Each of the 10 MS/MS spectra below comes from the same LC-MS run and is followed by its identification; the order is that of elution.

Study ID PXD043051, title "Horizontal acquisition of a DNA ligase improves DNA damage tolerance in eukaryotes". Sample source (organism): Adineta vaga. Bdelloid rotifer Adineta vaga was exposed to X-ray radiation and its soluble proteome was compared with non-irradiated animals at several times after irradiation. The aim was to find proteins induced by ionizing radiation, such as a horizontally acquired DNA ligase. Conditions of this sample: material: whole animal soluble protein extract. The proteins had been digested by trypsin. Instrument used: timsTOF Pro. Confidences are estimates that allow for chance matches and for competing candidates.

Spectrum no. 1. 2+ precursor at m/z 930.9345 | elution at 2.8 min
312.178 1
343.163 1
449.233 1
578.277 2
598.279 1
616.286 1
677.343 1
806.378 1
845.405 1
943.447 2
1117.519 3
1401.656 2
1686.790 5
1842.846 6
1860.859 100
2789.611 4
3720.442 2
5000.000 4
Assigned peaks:
| m/z | ion |
|---|---|
| 312.178 | y2 |
| 449.233 | y3 |
| 578.277 | y4 |
| 677.343 | y5 |
| 806.378 | y6 |
| 943.447 | y7 |
| 1117.519 | y9 |
| 1401.656 | y12 |
| 1686.790 | y15 |
| 616.286 | b7 |
| 598.279 | b7-18 |
| 1860.859 | p |
Peptide: SSPTSGVQSSHEVEHHR, 99%
Measured neutral mass: 1859.854 Da; Residues the ladder does not order: P3-S5, G6-V7, H16-R17

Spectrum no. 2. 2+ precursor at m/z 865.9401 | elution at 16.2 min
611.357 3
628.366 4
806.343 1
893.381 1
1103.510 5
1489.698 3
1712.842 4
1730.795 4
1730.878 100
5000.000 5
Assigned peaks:
| m/z | ion |
|---|---|
| 806.343 | y6 |
| 893.381 | y7 |
| 1103.510 | y9 |
| 1489.698 | y12 |
| 628.366 | b5 |
| 1730.878 | p |
Peptide: KIEKEPISMNEQER, 90%
Protein match: SH3 domain-containing protein (XAT740_LOCUS54188, A0A816EDA3); Measured neutral mass: 1729.866 Da; Residues the ladder does not order: K1-I2, E3-E5, P6-I7, M9-R14

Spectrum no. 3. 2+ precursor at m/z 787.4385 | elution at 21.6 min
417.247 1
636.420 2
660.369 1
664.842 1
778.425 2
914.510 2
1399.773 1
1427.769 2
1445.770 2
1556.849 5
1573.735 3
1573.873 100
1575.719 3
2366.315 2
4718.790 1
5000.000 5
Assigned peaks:
| m/z | ion |
|---|---|
| 417.247 | y4 |
| 660.369 | y6 |
| 636.420 | b6 |
| 914.510 | b8 |
| 1427.769 | b13 |
| 1399.773 | y13-18 |
| 1573.873 | p |
Peptide: RGPVIIYDKDNGVK, 90%
Measured neutral mass: 1572.862 Da; Residues the ladder does not order: R1-I6, Y7-D8, K9-D10, N11-V13

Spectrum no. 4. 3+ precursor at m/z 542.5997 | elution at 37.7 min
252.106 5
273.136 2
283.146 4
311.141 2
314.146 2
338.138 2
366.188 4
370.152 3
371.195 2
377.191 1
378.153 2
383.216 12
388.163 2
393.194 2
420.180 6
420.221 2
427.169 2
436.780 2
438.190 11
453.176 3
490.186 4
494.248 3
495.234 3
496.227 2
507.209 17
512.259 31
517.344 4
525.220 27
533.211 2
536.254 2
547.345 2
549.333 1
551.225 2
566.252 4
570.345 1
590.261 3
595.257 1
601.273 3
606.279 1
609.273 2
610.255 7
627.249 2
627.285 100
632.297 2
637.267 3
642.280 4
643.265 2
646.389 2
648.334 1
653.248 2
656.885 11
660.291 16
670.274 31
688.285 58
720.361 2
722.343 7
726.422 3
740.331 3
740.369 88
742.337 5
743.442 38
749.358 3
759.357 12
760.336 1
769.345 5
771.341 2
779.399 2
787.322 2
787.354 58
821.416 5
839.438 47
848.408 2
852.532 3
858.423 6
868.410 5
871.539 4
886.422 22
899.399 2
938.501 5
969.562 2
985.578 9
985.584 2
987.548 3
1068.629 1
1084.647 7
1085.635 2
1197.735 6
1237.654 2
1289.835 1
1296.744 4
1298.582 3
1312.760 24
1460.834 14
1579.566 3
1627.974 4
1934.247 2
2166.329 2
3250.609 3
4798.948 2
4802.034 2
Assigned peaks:
| m/z | ion |
|---|---|
| 383.216 | y3 |
| 512.259 | y4 |
| 627.285 | y5 |
| 314.146 | y5^2 |
| 740.369 | y6 |
| 839.438 | y7 |
| 420.221 | y7^2 |
| 938.501 | y8 |
| 252.106 | b2 |
| 438.190 | b3 |
| 525.220 | b4 |
| 688.285 | b5 |
| 787.354 | b6 |
| 886.422 | b7 |
| 366.188 | y3-17 |
| 494.248 | y4-18 |
| 495.234 | y4-17 |
| 609.273 | y5-18 |
| 610.255 | y5-17 |
| 420.180 | b3-18 |
| 507.209 | b4-18 |
| 670.274 | b5-18 |
| 769.345 | b6-18 |
| 868.410 | b7-18 |
| 660.291 | a5 |
| 759.357 | a6 |
| 858.423 | a7 |
| 370.152 | int NWS-18 |
| 388.163 | int NWS |
| 453.176 | int DEAH |
| 536.254 | int WSYV |
| 551.225 | int NWSY |
Peptide: HNWSYVVIDEAHR, 99%
Measured neutral mass: 1624.777 Da; Residues the ladder does not order: H1-N2, A11-R13
Probably mixed in: YFDLVNKPETLKR, 3+, precursor 541.64. Ions: b2 311.141, y4 517.344, y5 646.389, y6 743.442, y7 871.539, y8 985.578, y9 1084.647, y10 1197.735, y11 1312.760

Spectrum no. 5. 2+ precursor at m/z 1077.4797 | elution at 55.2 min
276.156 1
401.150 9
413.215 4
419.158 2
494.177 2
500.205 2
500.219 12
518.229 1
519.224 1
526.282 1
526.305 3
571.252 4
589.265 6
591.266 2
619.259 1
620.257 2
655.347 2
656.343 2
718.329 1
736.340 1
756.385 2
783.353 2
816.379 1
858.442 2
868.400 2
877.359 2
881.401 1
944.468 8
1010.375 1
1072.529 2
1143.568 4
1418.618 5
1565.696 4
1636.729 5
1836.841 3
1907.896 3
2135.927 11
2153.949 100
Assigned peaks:
| m/z | ion |
|---|---|
| 276.156 | y2 |
| 413.215 | y3 |
| 526.305 | y4 |
| 655.347 | y5 |
| 756.385 | y6 |
| 944.468 | y8 |
| 1072.529 | y9 |
| 1143.568 | y10 |
| 1418.618 | y12 |
| 1565.696 | y13 |
| 783.353 | y13^2 |
| 1636.729 | y14 |
| 868.400 | y15^2 |
| 1836.841 | y16 |
| 1907.896 | y17 |
| 419.158 | b4 |
| 518.229 | b5 |
| 589.265 | b6 |
| 736.340 | b7 |
| 401.150 | b4-18 |
| 500.219 | b5-18 |
| 571.252 | b6-18 |
| 718.329 | b7-18 |
| 2153.949 | p |
Peptide: DMATVAFC(cam)DAQSTTEIHEK, 99%
Measured neutral mass: 2152.945 Da; Residues the ladder does not order: D1-M2, C8-D9, S12-T13, E18-K19

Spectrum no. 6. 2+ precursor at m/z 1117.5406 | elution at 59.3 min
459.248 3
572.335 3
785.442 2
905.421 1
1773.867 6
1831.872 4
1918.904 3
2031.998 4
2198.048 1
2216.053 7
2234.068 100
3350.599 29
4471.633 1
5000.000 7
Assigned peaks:
| m/z | ion |
|---|---|
| 459.248 | y3 |
| 572.335 | y4 |
| 785.442 | y6 |
| 1831.872 | y16 |
| 1918.904 | y17 |
| 2031.998 | y18 |
| 905.421 | b9 |
| 2234.068 | p |
Peptide: AMLSGPGQYAENETNVIHFR, 90%
Measured neutral mass: 2233.067 Da; Residues the ladder does not order: A1-M2, G5-Y9, A10-T14, N15-V16, H18-R20

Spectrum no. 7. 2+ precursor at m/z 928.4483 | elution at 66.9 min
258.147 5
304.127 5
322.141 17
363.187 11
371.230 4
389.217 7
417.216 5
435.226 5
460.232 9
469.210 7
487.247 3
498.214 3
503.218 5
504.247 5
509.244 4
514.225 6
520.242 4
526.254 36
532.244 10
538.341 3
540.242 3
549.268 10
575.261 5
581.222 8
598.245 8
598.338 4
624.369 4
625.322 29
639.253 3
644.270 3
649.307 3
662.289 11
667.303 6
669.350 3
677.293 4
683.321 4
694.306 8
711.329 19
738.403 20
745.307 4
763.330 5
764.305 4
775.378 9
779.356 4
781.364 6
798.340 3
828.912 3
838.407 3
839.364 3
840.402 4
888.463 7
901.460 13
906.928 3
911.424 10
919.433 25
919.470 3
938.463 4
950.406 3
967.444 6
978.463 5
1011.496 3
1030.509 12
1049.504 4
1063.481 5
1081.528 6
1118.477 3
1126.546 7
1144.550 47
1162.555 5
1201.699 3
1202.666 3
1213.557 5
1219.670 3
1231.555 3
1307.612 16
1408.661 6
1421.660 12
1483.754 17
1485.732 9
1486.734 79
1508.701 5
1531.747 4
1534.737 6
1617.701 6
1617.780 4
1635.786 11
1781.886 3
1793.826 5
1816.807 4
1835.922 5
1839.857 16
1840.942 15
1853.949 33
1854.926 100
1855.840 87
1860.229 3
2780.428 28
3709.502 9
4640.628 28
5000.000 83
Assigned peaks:
| m/z | ion |
|---|---|
| 363.187 | y3 |
| 526.254 | y4 |
| 625.322 | y5 |
| 738.403 | y6 |
| 901.460 | y7 |
| 1030.509 | y8 |
| 1144.550 | y9 |
| 1307.612 | y10 |
| 1421.660 | y11 |
| 711.329 | y11^2 |
| 1534.737 | y12 |
| 1635.786 | y13 |
| 322.141 | b3 |
| 435.226 | b4 |
| 549.268 | b5 |
| 1118.477 | b9 |
| 1231.555 | b10 |
| 1126.546 | y9-18 |
| 1617.780 | y13-18 |
| 304.127 | b3-18 |
| 417.216 | b4-18 |
| 532.244 | b5-17 |
| 1213.557 | b10-18 |
| 919.433 | p-18^2 |
| 520.242 | int NEYI |
Peptide: GYTLNYNEYIVYDTK, 99%
Measured neutral mass: 1854.882 Da; Residues the ladder does not order: G1-Y2, D13-K15
Probably mixed in: AANDPEIQQILSDPGMR, 2+, precursor 927.96. Ions: y4 460.232, y5 575.261, b6 598.245, y6 662.289, y7 775.378, y8 888.463, b9 967.444, y13 1483.754

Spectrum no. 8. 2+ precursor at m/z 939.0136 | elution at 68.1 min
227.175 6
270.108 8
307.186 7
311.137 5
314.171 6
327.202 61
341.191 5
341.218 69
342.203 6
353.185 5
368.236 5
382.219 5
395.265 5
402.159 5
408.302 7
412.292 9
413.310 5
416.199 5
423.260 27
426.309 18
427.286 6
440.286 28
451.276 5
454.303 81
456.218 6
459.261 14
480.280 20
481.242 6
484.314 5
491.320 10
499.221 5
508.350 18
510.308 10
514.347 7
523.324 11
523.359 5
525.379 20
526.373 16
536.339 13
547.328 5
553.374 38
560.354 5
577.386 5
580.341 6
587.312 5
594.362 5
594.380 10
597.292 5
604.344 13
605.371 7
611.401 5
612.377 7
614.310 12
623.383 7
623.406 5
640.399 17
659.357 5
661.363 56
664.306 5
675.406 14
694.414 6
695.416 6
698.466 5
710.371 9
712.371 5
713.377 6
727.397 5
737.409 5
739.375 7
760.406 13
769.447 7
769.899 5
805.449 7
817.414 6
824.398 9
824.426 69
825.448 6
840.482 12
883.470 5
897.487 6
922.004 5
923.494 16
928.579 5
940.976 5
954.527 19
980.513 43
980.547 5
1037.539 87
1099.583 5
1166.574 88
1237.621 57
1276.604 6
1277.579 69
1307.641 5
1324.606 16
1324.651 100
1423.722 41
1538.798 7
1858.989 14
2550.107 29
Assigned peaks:
| m/z | ion |
|---|---|
| 547.328 | y5 |
| 604.344 | y6 |
| 661.363 | y7 |
| 824.426 | y8 |
| 923.494 | y9 |
| 980.513 | y10 |
| 1037.539 | y11 |
| 1166.574 | y12 |
| 1237.621 | y13 |
| 1324.651 | y14 |
| 1423.722 | y15 |
| 712.371 | y15^2 |
| 227.175 | b2 |
| 341.218 | b3 |
| 454.303 | b4 |
| 553.374 | b5 |
| 640.399 | b6 |
| 840.482 | b8 |
| 954.527 | b10 |
| 459.261 | y4-17 |
| 587.312 | y6-17 |
| 817.414 | y17-17^2 |
| 536.339 | b5-17 |
| 623.383 | b6-17 |
| 694.414 | b7-17 |
| 426.309 | a4 |
| 525.379 | a5 |
| 327.202 | int NLV |
| 440.286 | int LNLV |
Peptide: LLNLVSAEGGVYGGASTIR, 99%
Protein match: Mitochondria-eating protein (BJG266_LOCUS5484, A0A814AWC7); Measured neutral mass: 1876.013 Da; Residues the ladder does not order: A15-R19

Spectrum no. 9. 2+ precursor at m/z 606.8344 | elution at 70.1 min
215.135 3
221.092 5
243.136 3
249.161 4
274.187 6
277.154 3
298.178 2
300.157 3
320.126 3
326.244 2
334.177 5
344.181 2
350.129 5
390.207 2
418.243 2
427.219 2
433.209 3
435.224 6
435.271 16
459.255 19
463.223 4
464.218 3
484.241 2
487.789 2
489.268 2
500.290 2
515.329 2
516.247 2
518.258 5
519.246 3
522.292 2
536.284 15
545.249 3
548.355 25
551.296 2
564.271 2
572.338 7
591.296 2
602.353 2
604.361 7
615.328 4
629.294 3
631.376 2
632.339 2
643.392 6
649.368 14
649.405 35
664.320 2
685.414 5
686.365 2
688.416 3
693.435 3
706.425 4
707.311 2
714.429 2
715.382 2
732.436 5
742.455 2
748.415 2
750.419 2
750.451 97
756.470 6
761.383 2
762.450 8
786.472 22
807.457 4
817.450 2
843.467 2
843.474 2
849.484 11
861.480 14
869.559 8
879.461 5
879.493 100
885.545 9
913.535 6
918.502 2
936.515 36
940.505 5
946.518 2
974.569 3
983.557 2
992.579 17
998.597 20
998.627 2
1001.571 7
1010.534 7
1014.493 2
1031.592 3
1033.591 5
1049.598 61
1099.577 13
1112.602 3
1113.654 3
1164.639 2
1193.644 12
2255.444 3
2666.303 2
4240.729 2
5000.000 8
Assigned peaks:
| m/z | ion |
|---|---|
| 435.271 | y3 |
| 548.355 | y4 |
| 649.405 | y5 |
| 750.451 | y6 |
| 879.493 | y7 |
| 992.579 | y8 |
| 1049.598 | y9 |
| 221.092 | b2 |
| 334.177 | b3 |
| 463.223 | b4 |
| 564.271 | b5 |
| 418.243 | y3-17 |
| 732.436 | y6-18 |
| 861.480 | y7-18 |
| 974.569 | y8-18 |
| 487.789 | y8-18^2 |
| 1031.592 | y9-18 |
| 435.224 | a4 |
| 243.136 | int LE |
| 300.157 | int GLE |
| 344.181 | int LET |
Peptide: YGLETTLFLR, 99%
Measured neutral mass: 1211.654 Da; Residues the ladder does not order: F8-R10

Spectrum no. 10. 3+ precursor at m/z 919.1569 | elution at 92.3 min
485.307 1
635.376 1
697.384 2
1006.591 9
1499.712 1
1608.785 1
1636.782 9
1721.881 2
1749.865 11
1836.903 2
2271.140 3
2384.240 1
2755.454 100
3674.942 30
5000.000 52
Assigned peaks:
| m/z | ion |
|---|---|
| 485.307 | y5 |
| 697.384 | y7 |
| 1006.591 | y10 |
| 1499.712 | b13 |
| 1636.782 | b14 |
| 1749.865 | b15 |
| 2271.140 | b20 |
| 2384.240 | b21 |
| 1608.785 | a14 |
| 2755.454 | p |
Peptide: SAAELERLEEEIEHIPVLPDLPAGK, 90%
Measured neutral mass: 2754.449 Da; Residues the ladder does not order: S1-E13, P16-L18, P19-D20, P22-K25